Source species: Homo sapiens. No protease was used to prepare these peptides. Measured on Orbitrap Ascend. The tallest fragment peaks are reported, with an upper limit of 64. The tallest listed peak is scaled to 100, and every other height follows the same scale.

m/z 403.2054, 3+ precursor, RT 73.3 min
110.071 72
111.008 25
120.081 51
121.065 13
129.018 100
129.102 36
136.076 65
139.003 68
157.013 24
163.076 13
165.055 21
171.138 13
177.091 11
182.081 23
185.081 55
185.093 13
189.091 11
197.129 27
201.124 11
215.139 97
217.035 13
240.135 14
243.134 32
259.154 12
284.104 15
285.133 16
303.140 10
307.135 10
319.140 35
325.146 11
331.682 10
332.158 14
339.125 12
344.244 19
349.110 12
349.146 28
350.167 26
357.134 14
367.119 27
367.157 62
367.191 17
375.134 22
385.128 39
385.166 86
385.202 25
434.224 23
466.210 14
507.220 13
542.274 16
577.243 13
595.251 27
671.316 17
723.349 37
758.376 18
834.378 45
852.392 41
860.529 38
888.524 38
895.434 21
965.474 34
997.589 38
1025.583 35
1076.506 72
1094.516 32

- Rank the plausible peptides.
  LELEKEFHY
Estimated probability: 99%

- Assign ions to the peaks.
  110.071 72 imm(H)
111.008 25 ?
120.081 51 imm(F)
121.065 13 ?
129.018 100 ?
129.102 36 ?
136.076 65 imm(Y)
139.003 68 ?
157.013 24 ?
163.076 13 ?
165.055 21 ?
171.138 13 ?
177.091 11 ?
182.081 23 y1
185.081 55 ?
185.093 13 ?
189.091 11 ?
197.129 27 ?
201.124 11 ?
215.139 97 a2
217.035 13 ?
240.135 14 ?
243.134 32 b2
259.154 12 ?
284.104 15 ?
285.133 16 ?
303.140 10 ?
307.135 10 ?
319.140 35 y2
325.146 11 ?
331.682 10 ?
332.158 14 ?
339.125 12 ?
344.244 19 ?
349.110 12 ?
349.146 28 ?
350.167 26 ?
357.134 14 ?
367.119 27 ?
367.157 62 ?
367.191 17 ?
375.134 22 ?
385.128 39 ?
385.166 86 ?
385.202 25 ?
434.224 23 ?
466.210 14 y3
507.220 13 ?
542.274 16 int(KEFH)
577.243 13 y4-H2O
595.251 27 y4
671.316 17 ?
723.349 37 y5
758.376 18 ?
834.378 45 y6-H2O
852.392 41 y6
860.529 38 ?
888.524 38 ?
895.434 21 ?
965.474 34 y7
997.589 38 ?
1025.583 35 ?
1076.506 72 y8-H2O
1094.516 32 y8

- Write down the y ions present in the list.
  y1, y2, y3, y4, y5, y6, y7 and y8.

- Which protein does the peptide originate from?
  Homeobox protein Hox-B4 (HOXB4, P17483), residues 175 to 183; the same sequence is also encoded elsewhere (other genes: 5).

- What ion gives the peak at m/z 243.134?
  m/z 243.134 is due to b2, that is, the first 2 residues (LE), charge 1+.

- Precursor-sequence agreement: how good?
  The error is +1.9 ppm relative to the theoretical m/z of 403.2046.